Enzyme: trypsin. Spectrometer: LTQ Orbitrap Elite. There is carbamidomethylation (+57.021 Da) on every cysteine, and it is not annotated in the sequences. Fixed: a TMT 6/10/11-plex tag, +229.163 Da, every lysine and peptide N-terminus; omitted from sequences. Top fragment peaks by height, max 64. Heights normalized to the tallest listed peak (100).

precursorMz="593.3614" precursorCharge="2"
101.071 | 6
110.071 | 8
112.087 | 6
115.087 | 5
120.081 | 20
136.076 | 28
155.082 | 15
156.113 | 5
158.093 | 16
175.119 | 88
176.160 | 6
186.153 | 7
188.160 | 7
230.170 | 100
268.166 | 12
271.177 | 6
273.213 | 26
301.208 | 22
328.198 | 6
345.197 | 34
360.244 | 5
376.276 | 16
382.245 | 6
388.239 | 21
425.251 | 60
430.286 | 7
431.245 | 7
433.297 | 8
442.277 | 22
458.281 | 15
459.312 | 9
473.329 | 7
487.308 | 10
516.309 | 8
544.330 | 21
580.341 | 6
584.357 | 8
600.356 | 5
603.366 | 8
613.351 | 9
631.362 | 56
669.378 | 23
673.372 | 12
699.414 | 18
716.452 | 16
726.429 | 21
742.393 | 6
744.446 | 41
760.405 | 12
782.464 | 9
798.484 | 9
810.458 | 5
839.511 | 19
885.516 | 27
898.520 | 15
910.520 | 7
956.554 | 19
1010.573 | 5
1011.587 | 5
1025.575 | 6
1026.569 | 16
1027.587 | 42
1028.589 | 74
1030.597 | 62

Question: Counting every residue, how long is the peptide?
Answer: 10 residues long.

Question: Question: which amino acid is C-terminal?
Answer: Arginine (R)

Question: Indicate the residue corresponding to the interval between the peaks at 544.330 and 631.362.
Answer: The distance between the peaks is 87.032, which fits the residue mass of serine (S), 87.032.

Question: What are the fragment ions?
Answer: 112.087 imm(R-NH3), 155.082 internal-PG, 158.093 y1-NH3, 175.119 y1, 230.170 tag ion, 268.166 internal-LPG, 271.177 y2-NH3, 273.213 a1, 301.208 b1, 328.198 y3-NH3, 360.244 a2, 388.239 b2, 425.251 y4-NH3, 442.277 y4, 459.312 a3, 487.308 b3, 544.330 b4, 584.357 prec-H2O 2+, 603.366 a5, 613.351 b5-H2O, 631.362 b5, 699.414 y7, 716.452 a6, 726.429 b6-H2O, 744.446 b6, 798.484 y8, 885.516 y9, 898.520 b8

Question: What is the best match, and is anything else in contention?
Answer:
  ASVGSLPGLR - high, 99%

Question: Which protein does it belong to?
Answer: G-protein-signaling modulator 1 (Gpsm1, Q9R080), residues 566 to 575.

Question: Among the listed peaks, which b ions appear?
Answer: b1, b2, b3, b4, b5, b6 and b8.

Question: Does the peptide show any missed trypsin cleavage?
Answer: Count: 0.